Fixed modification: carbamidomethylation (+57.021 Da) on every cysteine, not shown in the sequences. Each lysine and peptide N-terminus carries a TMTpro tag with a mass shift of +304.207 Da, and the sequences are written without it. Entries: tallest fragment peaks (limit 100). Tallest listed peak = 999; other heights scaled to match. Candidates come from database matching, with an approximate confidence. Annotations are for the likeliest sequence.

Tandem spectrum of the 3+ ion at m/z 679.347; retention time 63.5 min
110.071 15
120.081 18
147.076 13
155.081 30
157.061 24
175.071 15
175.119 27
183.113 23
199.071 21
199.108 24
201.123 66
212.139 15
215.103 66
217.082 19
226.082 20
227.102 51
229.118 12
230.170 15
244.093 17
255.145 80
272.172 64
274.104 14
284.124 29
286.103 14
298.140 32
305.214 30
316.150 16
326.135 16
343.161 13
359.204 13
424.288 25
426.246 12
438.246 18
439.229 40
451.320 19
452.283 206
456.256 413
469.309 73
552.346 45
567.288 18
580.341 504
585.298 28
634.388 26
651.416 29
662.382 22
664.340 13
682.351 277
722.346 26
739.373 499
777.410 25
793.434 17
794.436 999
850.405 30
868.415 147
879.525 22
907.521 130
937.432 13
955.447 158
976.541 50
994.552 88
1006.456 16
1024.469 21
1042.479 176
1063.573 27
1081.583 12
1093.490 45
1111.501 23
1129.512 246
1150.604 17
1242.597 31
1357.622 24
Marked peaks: y1 = 175.12; y2 = 272.17; y3 = 359.20; y4 = 456.26; y5 = 585.30; y6 = 682.35; y7 = 739.37; y8 = 868.42; y9 = 955.45; y10 = 1042.48; y11 = 1129.51; y12 = 1242.60; y13 = 1357.62; b1 = 452.28; b2 = 580.34; b4 = 794.44; b5 = 907.52; b6 = 994.55; b7 = 1081.58; y2-NH3 = 255.15; y4-H2O = 438.25; y4-NH3 = 439.23; y5-H2O = 567.29; y6-H2O = 664.34; y7-NH3 = 722.35; y8-H2O = 850.41; y9-H2O = 937.43; y10-H2O = 1024.47; y11-H2O = 1111.50; b3-NH3 = 662.38; b4-NH3 = 777.41; b6-H2O = 976.54; b7-H2O = 1063.57; b8-H2O = 1150.60; a1 = 424.29; a2 = 552.35; a3 = 651.42; a5 = 879.53; int SS-CO = 147.08; int GP = 155.08; int SS-H2O = 157.06; int SS = 175.07; int IS-H2O = 183.11; int SE-H2O = 199.07; int PE-CO = 199.11; int IS = 201.12; int VD = 215.10; int SE = 217.08; int PE = 227.10; int DI = 229.12; int SEG = 274.10; int EGP = 284.12; int DIS-H2O = 298.14; int DIS = 316.15; int QVD = 343.16; F immonium = 120.08; whole tag = 305.21
Rank 1: FQVDISSSEGPEPSPR 99%
Modified residues: only the fixed ones | Formula: C82[13C]7H139N21[15N]2O31 | Calculated monoisotopic mass: 2035.0183 Da | Cleavages seen: 15 of 15 | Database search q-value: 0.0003 | Protein match: Serine/threonine-protein kinase BRSK1 (Brsk1, B2DD29) | Location: 663-678 | Protein's organism: Rattus norvegicus | Observed mass: 2035.019 Da | Stretches of unproven order: none

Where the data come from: The biological material was derived from Rattus norvegicus. Sample conditions: material: hippocampus; time: young adult (8 weeks old at start); tmt mix: ethanol gavage and water gavage rats; fraction: 20. The peptides result from digestion with trypsin. Recorded on Q Exactive HF.